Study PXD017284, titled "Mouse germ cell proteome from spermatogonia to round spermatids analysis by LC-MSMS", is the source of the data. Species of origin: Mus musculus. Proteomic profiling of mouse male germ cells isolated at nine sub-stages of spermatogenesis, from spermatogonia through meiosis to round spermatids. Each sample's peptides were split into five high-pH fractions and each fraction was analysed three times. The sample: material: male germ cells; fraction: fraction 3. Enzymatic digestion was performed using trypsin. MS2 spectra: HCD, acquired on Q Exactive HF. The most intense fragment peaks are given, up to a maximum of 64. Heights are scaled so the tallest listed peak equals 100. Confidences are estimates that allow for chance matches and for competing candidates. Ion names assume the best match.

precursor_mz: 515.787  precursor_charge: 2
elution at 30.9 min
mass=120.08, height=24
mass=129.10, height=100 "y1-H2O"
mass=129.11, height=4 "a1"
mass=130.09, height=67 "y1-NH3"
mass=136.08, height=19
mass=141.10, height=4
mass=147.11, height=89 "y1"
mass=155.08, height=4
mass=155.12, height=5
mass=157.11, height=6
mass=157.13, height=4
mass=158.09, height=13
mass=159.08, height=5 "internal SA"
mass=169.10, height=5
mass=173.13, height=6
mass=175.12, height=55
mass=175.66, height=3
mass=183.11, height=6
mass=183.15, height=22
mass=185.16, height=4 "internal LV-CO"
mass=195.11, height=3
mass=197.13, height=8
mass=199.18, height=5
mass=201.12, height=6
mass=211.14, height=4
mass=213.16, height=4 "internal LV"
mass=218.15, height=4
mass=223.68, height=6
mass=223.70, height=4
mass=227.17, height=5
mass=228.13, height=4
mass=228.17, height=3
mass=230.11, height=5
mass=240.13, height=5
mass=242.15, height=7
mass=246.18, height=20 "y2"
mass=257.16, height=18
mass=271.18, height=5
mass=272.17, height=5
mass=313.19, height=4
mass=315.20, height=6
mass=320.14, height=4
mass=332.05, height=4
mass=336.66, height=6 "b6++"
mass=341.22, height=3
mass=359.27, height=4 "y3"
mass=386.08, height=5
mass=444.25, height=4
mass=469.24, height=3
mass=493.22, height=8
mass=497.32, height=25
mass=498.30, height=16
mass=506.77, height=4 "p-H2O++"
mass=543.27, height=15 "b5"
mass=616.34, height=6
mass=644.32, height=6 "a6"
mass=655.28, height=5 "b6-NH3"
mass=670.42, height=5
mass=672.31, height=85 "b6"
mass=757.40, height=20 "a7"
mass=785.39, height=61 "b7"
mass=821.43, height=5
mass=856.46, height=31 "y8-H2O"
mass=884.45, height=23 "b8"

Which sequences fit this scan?
RPSAMELVK 0.95

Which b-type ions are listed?
b5, b6, b7 and b8.

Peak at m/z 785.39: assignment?
The peak at m/z 785.39 is the ion b7, which here means the first 7 residues (RPSAMEL), charge 1+.

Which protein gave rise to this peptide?
Wee1-like protein kinase (Wee1, P47810), residues 556 to 564.